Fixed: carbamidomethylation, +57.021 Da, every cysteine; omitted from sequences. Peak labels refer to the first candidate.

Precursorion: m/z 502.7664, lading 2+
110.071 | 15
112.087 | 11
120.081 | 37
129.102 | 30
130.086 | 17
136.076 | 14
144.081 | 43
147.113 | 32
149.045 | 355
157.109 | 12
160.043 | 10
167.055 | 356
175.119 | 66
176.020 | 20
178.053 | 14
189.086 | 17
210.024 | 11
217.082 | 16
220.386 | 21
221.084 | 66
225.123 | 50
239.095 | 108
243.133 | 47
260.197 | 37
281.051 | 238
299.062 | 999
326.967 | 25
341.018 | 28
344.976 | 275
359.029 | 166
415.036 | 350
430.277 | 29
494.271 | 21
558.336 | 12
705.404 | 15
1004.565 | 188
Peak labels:
- 175.12: y1
- 430.28: y4
- 558.34: y5
- 705.40: y6
- 157.11: y1-H2O
- 112.09: R-NH3 immonium
- 120.08: F immonium
First choice: AGGNFQLAAR - fairly high
Modifications: none
Chemical formula: C43H69N15O13
Calculated mass: 1003.5199 Da
Share of listed intensity explained: 5%
Bond coverage: 4 of 9
Measured neutral mass: 1003.518 Da
Residues the ladder does not order: A1-N4, L7-A9

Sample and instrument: The proteins were cleaved with trypsin. The data come from Orbitrap Fusion. The software merged each recognised isotope cluster into one peak at charge 1.